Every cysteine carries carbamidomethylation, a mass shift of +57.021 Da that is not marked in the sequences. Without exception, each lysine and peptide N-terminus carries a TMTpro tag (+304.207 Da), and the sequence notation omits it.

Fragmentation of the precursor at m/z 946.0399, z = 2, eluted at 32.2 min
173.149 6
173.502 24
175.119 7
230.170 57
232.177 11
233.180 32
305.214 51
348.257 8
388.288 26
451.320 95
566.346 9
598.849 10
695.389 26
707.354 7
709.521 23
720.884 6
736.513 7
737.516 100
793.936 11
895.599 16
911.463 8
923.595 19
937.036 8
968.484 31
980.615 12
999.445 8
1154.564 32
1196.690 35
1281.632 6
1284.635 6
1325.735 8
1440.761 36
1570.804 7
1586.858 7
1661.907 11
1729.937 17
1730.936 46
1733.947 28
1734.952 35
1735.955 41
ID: KWGTDEDK (99%)
Chemical formula: C66[13C]21H138N14[15N]6O25
Theoretical neutral mass: 1890.0669 Da
Precursor error: -0.9 ppm
Matched intensity: 56%
Bond coverage: 6 of 7
Taxon: Rattus norvegicus
Precursor neutral mass: 1890.065 Da
Peaks accounted for: 305.214 is whole tag | 451.320 is y1 | 566.346 is y2 | 598.849 is b5(2+) | 695.389 is y3 | 709.521 is a1 | 720.884 is b7(2+) | 737.516 is b1 | 895.599 is a2 | 911.463 is y5 | 923.595 is b2 | 937.036 is precursor-H2O(2+) | 968.484 is y6 | 980.615 is b3 | 1154.564 is y7 | 1196.690 is b5 | 1325.735 is b6 | 1440.761 is b7

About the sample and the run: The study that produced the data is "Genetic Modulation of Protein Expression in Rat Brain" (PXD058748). The material is from Rattus norvegicus. Experimental condition: material: whole brain. Enzyme used for proteolysis: trypsin. Spectra from Orbitrap Fusion, fragmentation method HCD.